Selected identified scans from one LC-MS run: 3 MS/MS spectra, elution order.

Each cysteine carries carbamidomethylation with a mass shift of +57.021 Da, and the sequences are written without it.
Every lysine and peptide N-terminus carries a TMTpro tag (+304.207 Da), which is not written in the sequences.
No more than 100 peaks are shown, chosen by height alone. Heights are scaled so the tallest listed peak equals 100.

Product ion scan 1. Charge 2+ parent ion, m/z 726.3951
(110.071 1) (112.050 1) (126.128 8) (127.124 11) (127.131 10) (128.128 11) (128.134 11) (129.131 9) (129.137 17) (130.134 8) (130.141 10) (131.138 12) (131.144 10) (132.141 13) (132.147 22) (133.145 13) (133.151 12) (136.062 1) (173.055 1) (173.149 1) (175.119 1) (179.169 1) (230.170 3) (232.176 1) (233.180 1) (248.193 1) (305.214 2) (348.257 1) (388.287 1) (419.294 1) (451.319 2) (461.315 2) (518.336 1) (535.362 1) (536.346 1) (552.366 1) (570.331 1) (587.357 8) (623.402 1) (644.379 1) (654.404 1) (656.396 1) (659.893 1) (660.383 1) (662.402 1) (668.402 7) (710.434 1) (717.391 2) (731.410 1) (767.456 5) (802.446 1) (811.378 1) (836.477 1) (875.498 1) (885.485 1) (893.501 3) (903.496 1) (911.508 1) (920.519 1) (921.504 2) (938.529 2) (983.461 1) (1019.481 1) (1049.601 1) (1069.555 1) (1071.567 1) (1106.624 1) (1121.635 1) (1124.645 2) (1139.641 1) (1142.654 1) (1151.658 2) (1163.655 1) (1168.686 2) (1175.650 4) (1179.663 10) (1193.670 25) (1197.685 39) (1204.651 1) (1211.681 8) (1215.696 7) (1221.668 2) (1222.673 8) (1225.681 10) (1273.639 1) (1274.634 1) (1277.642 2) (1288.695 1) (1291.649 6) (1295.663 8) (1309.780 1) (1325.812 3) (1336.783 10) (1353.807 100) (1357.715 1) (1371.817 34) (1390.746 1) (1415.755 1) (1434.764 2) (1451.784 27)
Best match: RGS(ph)GSATK (90%)
Molecular formula: C45[13C]14H105N14[15N]4O21P | Explained intensity: 42% | Protein match: Protein tyrosine phosphatase domain-containing protein 1 (Ptpdc1, A6J6Y8)
Marked peaks:
  126.128 tag reporter
  127.124 tag reporter
  127.131 tag reporter
  128.128 tag reporter
  128.134 tag reporter
  129.131 tag reporter
  129.137 tag reporter
  130.134 tag reporter
  130.141 tag reporter
  131.138 tag reporter
  131.144 tag reporter
  132.141 tag reporter
  132.147 tag reporter
  133.145 tag reporter
  133.151 tag reporter
  305.214 tag ion
  451.319 y(1)
  461.315 b(1)
  518.336 b(2)
  552.366 y(2)
  587.357 b(3)-H3PO4
  623.402 y(3)
  644.379 b(4)-H3PO4
  710.434 y(4)
  717.391 p-H2O++
  731.410 b(5)-H3PO4
  767.456 y(5)
  802.446 b(6)-H3PO4
  811.378 b(5)-H2O
  836.477 y(6)-H3PO4
  893.501 y(7)-H3PO4
  903.496 b(7)-H3PO4
  983.461 b(7)-H2O
  1451.784 p

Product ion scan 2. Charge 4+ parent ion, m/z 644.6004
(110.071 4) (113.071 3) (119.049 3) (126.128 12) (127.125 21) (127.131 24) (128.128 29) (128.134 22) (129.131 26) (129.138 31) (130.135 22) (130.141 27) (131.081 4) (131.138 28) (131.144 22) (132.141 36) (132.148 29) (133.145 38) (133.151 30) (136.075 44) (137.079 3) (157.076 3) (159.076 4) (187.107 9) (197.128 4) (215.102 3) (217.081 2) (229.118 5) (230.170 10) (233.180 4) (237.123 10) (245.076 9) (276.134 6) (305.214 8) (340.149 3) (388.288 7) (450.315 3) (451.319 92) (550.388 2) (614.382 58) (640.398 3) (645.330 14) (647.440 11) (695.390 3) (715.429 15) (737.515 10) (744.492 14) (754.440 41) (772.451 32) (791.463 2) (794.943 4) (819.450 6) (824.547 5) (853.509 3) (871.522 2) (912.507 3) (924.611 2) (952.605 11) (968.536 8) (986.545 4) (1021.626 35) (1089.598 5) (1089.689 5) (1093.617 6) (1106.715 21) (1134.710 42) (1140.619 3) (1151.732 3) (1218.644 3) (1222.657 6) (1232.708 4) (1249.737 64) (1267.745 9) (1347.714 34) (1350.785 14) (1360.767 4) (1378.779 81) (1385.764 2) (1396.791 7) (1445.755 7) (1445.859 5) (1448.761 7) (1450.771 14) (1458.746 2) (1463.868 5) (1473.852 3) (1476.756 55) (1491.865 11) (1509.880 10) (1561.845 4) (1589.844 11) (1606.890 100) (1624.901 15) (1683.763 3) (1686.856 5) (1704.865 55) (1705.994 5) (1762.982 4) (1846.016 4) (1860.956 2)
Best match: KSQS(ph)IDEIDVGTYK (99%)
Molecular formula: C92[13C]21H187N20[15N]6O38P | Explained intensity: 82%
Marked peaks:
  126.128 tag reporter
  127.125 tag reporter
  127.131 tag reporter
  128.128 tag reporter
  128.134 tag reporter
  129.131 tag reporter
  129.138 tag reporter
  130.135 tag reporter
  130.141 tag reporter
  131.081 int. GT-CO
  131.138 tag reporter
  131.144 tag reporter
  132.141 tag reporter
  132.148 tag reporter
  133.145 tag reporter
  133.151 tag reporter
  136.075 immonium Y
  137.079 immonium Y isotope
  159.076 int. GT
  187.107 int. DV-CO
  215.102 int. DV
  217.081 int. DE-CO
  229.118 int. ID
  245.076 int. DE
  305.214 tag ion
  451.319 y(1)
  614.382 y(2)
  715.429 y(3)
  737.515 b(1)
  754.440 y(4)-H2O
  772.451 y(4)
  824.547 b(2)
  853.509 y(5)-H2O
  871.522 y(5)
  924.611 a(3)
  952.605 b(3)
  968.536 y(6)-H2O
  986.545 y(6)
  1021.626 b(4)-H3PO4
  1134.710 b(5)-H3PO4
  1249.737 b(6)-H3PO4
  1347.714 b(6)
  1378.779 b(7)-H3PO4
  1448.761 a(7)
  1458.746 b(7)-H2O
  1476.756 b(7)
  1491.865 b(8)-H3PO4
  1561.845 a(8)
  1589.844 b(8)
  1606.890 b(9)-H3PO4
  1686.856 b(9)-H2O
  1704.865 b(9)
  1762.982 b(11)-H3PO4
  1860.956 b(11)

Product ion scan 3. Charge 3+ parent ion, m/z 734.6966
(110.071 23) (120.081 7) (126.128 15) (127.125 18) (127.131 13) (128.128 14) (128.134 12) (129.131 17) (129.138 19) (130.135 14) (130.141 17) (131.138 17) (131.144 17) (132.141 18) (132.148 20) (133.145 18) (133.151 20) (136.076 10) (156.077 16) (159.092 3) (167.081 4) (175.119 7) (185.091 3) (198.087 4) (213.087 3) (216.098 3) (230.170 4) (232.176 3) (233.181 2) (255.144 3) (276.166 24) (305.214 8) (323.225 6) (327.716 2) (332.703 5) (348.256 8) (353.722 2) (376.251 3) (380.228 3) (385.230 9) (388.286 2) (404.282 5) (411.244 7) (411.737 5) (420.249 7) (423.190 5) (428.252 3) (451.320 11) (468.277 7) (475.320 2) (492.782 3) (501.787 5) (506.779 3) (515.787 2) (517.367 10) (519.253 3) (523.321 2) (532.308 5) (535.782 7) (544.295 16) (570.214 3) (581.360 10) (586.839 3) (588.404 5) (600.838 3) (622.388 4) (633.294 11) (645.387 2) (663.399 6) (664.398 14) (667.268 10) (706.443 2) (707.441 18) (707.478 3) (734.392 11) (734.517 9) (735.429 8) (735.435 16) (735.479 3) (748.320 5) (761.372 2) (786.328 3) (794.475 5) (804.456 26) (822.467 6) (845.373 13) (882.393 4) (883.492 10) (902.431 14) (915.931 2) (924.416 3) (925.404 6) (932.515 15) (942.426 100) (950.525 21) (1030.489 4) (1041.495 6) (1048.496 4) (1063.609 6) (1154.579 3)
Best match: YLT(ph)ASQLVPPDNQDTR (98%)
Molecular formula: C86[13C]7H150N23[15N]2O34P | Explained intensity: 61%
Marked peaks:
  126.128 tag reporter
  127.125 tag reporter
  127.131 tag reporter
  128.128 tag reporter
  128.134 tag reporter
  129.131 tag reporter
  129.138 tag reporter
  130.135 tag reporter
  130.141 tag reporter
  131.138 tag reporter
  131.144 tag reporter
  132.141 tag reporter
  132.148 tag reporter
  133.145 tag reporter
  133.151 tag reporter
  136.076 immonium Y
  175.119 y(1)
  185.091 int. PD-CO
  198.087 int. SQ-H2O
  213.087 int. PD
  216.098 int. SQ
  276.166 y(2)
  305.214 tag ion
  423.190 y(7)++
  428.252 int. SQLV
  468.277 b(1)
  519.253 y(4)
  570.214 int. PDNQD
  581.360 b(2)
  633.294 y(5)
  664.398 b(3)-H3PO4
  667.268 int. PPDNQD
  748.320 y(6)
  822.467 b(5)-H3PO4
  845.373 y(7)
  902.431 b(5)-H2O
  924.416 y(8)-H2O
  925.404 y(8)-NH3
  942.426 y(8)
  950.525 b(6)-H3PO4
  1030.489 b(6)-H2O
  1041.495 y(9)
  1048.496 b(6)
  1063.609 b(7)-H3PO4
  1154.579 y(10)

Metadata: The sample derives from Rattus norvegicus. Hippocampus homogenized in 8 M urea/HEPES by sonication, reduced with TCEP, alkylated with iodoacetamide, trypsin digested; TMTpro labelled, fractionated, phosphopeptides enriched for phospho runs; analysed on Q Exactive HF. Recorded for this sample: material: hippocampus; time: aged (70 weeks old at start); extract: phosphopeptide enrichment; tmt mix: ethanol gavage and water gavage rats; fraction: 11. Proteins were subjected to digestion with trypsin. Instrument | Q Exactive HF.